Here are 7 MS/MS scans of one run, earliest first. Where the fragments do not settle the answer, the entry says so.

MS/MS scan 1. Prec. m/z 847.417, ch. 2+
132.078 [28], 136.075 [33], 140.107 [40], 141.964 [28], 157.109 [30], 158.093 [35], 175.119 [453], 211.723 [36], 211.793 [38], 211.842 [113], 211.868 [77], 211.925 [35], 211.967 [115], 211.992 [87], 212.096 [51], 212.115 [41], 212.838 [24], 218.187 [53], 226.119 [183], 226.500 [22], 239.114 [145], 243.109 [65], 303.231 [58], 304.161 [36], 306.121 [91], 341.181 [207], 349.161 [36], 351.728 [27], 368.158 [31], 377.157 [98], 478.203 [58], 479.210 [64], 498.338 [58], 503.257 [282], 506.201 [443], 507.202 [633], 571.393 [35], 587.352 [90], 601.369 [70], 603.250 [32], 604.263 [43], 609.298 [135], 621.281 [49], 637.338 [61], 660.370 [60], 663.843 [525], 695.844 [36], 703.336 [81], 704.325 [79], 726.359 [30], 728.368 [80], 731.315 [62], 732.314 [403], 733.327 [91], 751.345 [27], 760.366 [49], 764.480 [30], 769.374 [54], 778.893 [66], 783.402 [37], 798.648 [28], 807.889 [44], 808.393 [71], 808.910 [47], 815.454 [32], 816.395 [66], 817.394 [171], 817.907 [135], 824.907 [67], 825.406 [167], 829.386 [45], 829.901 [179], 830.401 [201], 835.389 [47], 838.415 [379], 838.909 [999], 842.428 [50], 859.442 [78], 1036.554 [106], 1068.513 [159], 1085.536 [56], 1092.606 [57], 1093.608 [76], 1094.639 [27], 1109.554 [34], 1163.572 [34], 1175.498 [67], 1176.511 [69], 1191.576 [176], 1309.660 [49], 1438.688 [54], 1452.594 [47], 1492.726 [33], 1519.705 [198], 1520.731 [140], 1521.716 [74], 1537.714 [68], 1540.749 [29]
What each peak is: y1 +R (175.119); y2 +E (304.161); y4 +AQ (503.257); y6 +AE (703.336); y7 +R (859.442); y9 +PE (1085.536); y11^2+ +GK[Propionyl] (663.843); y12^2+ +E (728.368); y13^2+ +T (778.893); b2 +HT (239.114); b3 +E (368.158); b5 +GK[Propionyl] (609.298); b7 +PE (835.389); b10 +RAE (1191.576); b12^2+ +AQ (695.844); b13 +E (1519.705); b13^2+ (760.366); y1-H2O (157.109); y1-NH3 (158.093); y7-NH3 (842.428); y9-NH3 (1068.513); y11-NH3 (1309.660); y12-NH3 (1438.688); b7-H2O (817.394); b13-H2O^2+ (751.345); p-H2O^2+ (838.415); p-NH3^2+ (838.909)
Call: HTEGK[Propionyl]PERAEAQER
Reliability: 90%
Other candidates: none in contention
Modified residues: propionylation on K5; Formula: C69H112N24O26; Organism: Homo sapiens

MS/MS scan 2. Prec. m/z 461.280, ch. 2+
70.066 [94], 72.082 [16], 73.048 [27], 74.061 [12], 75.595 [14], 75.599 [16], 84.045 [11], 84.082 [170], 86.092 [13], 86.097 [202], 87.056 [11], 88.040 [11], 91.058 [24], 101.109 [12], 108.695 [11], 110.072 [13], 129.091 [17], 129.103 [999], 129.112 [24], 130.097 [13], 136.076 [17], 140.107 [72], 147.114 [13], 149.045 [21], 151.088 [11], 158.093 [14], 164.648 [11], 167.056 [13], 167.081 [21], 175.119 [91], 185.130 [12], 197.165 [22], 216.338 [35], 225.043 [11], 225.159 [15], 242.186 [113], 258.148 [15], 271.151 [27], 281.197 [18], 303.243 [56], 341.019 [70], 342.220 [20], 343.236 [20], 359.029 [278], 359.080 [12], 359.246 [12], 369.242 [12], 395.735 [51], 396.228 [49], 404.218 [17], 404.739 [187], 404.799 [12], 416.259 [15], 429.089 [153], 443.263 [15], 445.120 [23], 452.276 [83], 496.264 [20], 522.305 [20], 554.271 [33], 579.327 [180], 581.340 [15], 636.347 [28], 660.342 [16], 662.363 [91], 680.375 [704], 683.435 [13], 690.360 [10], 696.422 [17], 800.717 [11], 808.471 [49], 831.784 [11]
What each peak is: y1 +R (175.119); y3 +YK[Propionyl] (522.305); y4 +G (579.327); y5 +T (680.375); y6 +K (808.471); y6^2+ (404.739); b2 +IK (242.186); b3 +T (343.236); y1-NH3 (158.093); y5-H2O (662.363); y6-H2O^2+ (395.735); y6-NH3^2+ (396.228); b2-NH3 (225.159); p-H2O^2+ (452.276); imm T (74.061); imm K-NH3 (84.082); imm L/I (86.097); imm K (101.109); imm R (129.112); imm Y (136.076)
Call: IKTGYK[Propionyl]R
Reliability: 90%
Other candidates: none in contention
Modified residues: propionylation on K6; Formula: C42H72N12O11; Organism: Homo sapiens

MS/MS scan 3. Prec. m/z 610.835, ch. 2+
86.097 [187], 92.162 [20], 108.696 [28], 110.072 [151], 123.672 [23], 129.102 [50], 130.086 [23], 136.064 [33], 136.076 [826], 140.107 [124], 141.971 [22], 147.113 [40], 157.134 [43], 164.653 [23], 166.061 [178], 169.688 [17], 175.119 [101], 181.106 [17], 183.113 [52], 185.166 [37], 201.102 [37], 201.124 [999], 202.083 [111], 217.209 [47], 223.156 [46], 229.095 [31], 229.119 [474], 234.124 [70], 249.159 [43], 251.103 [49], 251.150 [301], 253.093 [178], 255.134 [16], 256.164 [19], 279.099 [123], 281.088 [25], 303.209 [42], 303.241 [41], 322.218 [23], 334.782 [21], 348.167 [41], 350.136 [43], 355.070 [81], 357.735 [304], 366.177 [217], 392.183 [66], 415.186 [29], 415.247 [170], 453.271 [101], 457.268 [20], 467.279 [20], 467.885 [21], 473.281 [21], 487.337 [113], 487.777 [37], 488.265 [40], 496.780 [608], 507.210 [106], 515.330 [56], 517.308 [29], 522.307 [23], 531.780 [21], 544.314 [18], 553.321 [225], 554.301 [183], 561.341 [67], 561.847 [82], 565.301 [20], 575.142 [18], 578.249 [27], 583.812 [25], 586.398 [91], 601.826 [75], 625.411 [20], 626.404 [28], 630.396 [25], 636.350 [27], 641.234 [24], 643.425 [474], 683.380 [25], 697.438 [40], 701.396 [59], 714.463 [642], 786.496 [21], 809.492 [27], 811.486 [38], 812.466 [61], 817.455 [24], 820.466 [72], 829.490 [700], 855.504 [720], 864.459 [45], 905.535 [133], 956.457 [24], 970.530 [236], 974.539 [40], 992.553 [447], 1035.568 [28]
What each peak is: y1 +K (147.113); y3 +K[Propionyl]R (487.337); y5 +GV (643.425); y5^2+ (322.218); y6 +A (714.463); y6^2+ (357.735); y7 +D (829.490); y7^2+ (415.247); y8 +Y (992.553); y8^2+ (496.780); y9^2+ +L (553.321); b2 +DL (229.119); b3 +Y (392.183); b4 +D (507.210); b5 +A (578.249); y1-H2O (129.102); y1-NH3 (130.086); y5-NH3 (626.404); y6-NH3 (697.438); y7-H2O (811.486); y7-NH3 (812.466); y8-H2O (974.539); y8-H2O^2+ (487.777); y8-NH3^2+ (488.265); y9-H2O^2+ (544.314); a2 (201.124); p-H2O^2+ (601.826); int YD-CO (251.103); int YD (279.099); int YDA (350.136); imm L/I (86.097); imm Y (136.076)
Call: DLYDAGVK[Propionyl]RK
Reliability: 90%
Other candidates: none in contention
Modified residues: propionylation on K8; Formula: C54H89N15O17

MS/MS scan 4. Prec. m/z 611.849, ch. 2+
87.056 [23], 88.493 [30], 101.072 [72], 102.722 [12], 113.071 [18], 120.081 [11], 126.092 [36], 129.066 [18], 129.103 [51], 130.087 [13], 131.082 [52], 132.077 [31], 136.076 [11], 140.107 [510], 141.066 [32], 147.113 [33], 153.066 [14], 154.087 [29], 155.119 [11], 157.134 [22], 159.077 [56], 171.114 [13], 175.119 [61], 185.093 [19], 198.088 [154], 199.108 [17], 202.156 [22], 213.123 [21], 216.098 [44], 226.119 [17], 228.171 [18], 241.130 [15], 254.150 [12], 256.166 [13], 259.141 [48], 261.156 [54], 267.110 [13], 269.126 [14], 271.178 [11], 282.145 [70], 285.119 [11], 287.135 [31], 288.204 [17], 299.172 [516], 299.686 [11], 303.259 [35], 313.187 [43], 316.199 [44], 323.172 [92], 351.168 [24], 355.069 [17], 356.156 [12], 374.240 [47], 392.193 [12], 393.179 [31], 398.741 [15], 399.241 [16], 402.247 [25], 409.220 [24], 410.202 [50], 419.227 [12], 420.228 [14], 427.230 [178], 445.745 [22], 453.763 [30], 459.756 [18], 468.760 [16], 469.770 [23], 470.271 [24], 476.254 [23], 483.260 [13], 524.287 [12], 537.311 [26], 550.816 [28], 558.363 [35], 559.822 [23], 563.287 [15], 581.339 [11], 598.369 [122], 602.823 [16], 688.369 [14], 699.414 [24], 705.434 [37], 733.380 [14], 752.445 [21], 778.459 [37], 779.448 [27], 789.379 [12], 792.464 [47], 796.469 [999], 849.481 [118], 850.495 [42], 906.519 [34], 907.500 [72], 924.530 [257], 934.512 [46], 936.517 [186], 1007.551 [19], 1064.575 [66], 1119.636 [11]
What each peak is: y1 +R (175.119); y2 +I (288.204); y3 +N (402.247); y5 +PV (598.369); y5^2+ (299.686); y6 +T (699.414); y7 +P (796.469); y7^2+ (398.741); y8 +Q (924.530); b2 +NK[Propionyl] (299.172); b3 +Q (427.230); b4 +P (524.287); y5-NH3 (581.339); y7-H2O (778.459); y7-NH3 (779.448); y8-H2O (906.519); y8-NH3 (907.500); y8-H2O^2+ (453.763); b2-NH3 (282.145); b3-H2O (409.220); b3-NH3 (410.202); a1 (87.056); a2 (271.178); a3 (399.241); int PT-CO (171.114); int PT (199.108); int QP (226.119); int K[Propionyl]Q (313.187); imm Q (101.072)
Call: NK[Propionyl]QPTPVNIR
Reliability: 90%
Other candidates: none in contention
Modified residues: propionylation on K2; Formula: C53H91N17O16; Organism: Homo sapiens

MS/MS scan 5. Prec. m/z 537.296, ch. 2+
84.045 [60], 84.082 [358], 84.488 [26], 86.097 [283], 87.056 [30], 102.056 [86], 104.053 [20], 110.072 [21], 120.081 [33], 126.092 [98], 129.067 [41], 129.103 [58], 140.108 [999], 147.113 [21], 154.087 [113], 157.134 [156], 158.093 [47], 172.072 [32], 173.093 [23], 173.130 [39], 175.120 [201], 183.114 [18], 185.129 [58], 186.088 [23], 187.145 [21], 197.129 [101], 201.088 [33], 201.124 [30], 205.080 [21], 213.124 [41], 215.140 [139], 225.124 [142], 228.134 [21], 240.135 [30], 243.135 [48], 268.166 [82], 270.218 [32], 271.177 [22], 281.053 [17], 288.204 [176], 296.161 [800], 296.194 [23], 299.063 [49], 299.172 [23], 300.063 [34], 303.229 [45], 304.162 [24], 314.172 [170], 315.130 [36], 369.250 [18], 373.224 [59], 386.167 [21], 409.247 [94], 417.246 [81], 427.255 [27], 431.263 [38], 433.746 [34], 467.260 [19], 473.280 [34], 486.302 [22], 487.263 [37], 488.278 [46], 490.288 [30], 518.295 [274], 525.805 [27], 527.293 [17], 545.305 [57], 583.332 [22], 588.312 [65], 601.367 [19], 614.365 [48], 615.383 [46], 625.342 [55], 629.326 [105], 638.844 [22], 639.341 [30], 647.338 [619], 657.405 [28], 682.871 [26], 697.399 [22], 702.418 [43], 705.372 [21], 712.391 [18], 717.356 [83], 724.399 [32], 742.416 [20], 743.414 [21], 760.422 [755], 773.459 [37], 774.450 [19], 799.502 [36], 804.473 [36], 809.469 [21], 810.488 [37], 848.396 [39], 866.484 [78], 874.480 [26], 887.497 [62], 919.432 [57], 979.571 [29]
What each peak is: y1 +R (175.120); y2 +L (288.204); y3 +E (417.246); y4 +T (518.295); y5 +E (647.338); y6 +I (760.422); b2 +EK[Propionyl] (314.172); b3 +I (427.255); y1-NH3 (158.093); y2-NH3 (271.177); y5-H2O (629.326); y6-H2O (742.416); b2-H2O (296.161); b3-H2O (409.247); b5-H2O (639.341); a1 (102.056); int IE-CO (215.140); int IE-H2O (225.124); int IE (243.135); imm E-H2O (84.045); imm L/I (86.097)
Call: EK[Propionyl]IETELR
Reliability: 90%
Other candidates: none in contention
Modified residues: propionylation on K2; Formula: C46H80N12O17; Organism: Homo sapiens

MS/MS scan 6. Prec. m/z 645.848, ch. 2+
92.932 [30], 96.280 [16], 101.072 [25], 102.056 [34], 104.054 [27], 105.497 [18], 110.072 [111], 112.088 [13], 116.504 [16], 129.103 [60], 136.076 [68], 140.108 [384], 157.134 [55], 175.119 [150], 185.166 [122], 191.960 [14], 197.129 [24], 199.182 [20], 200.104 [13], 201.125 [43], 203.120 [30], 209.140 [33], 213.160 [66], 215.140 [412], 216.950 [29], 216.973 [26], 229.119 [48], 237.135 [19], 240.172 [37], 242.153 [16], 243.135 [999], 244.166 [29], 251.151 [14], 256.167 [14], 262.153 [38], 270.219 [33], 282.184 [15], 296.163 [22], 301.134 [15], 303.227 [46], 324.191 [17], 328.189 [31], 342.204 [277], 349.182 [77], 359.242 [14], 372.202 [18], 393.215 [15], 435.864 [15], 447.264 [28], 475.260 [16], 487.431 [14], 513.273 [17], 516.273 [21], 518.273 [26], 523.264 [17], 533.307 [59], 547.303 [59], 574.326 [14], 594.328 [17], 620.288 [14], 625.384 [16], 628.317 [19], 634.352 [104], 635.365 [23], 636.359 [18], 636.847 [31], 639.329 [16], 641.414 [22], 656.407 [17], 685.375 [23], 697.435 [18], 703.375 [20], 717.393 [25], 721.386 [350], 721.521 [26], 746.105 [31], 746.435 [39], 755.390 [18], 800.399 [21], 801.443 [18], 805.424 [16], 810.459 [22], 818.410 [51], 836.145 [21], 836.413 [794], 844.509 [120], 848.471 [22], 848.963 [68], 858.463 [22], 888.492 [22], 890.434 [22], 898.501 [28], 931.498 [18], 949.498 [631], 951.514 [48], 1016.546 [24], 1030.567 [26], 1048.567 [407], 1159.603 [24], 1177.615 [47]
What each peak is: y1 +R (175.119); y2 +S (262.153); y3 +S (349.182); y4 +K[Propionyl] (533.307); y5 +T (634.352); y6 +S (721.386); y7 +D (836.413); y8 +L (949.498); y9 +V (1048.567); y10 +E (1177.615); b2 +LE (243.135); b3 +V (342.204); y6-H2O (703.375); y7-H2O (818.410); y10-H2O (1159.603); b3-H2O (324.191); a2 (215.140); p-H2O^2+ (636.847); int VL-CO (185.166); int EV-CO (201.125); int VL (213.160); int EV (229.119); int VLD (328.189); imm E (102.056); imm R-NH3 (112.088)
Call: LEVLDSTK[Propionyl]SSR
Reliability: 90%
Other candidates: none in contention
Modified residues: propionylation on K8; Formula: C54H95N15O21

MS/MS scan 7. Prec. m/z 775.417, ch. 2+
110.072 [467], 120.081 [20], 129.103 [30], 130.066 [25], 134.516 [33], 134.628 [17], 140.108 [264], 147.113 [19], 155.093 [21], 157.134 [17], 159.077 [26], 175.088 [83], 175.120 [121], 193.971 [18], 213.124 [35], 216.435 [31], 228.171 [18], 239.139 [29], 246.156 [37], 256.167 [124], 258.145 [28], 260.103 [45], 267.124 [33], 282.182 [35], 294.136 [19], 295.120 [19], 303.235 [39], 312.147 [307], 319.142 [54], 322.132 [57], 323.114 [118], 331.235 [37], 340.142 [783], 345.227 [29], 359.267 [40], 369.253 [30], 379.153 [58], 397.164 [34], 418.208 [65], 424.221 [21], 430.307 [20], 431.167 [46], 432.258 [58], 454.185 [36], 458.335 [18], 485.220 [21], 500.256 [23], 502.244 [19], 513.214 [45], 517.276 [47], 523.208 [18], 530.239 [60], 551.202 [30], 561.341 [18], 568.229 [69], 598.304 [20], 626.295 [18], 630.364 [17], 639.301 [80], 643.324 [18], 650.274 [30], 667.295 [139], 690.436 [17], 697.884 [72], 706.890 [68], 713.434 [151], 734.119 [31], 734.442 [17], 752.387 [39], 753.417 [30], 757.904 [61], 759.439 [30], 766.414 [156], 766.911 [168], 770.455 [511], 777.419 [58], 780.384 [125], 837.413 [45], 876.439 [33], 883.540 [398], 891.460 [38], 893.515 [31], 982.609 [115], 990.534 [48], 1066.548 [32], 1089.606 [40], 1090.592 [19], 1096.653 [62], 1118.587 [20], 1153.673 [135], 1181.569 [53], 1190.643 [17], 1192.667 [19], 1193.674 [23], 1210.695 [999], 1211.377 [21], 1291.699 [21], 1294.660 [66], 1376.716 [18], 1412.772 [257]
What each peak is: none made
Call: unassigned

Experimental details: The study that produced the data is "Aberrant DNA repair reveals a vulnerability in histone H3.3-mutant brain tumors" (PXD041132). The origin of the sample is Homo sapiens. The study asks how pediatric glioma histone H3.3 mutations (K27M, G34R, G34V) affect histone modifications alongside aberrant DNA repair. U2OS cells expressing SNAP-tagged wild-type or mutant H3.3 were extracted, and histone bands were profiled for post-translational modifications by label-free LC-MS/MS, with solvent blanks included. The protein sample was treated with trypsin for digestion. Instrument used: Q Exactive HF. Fragmentation used: HCD.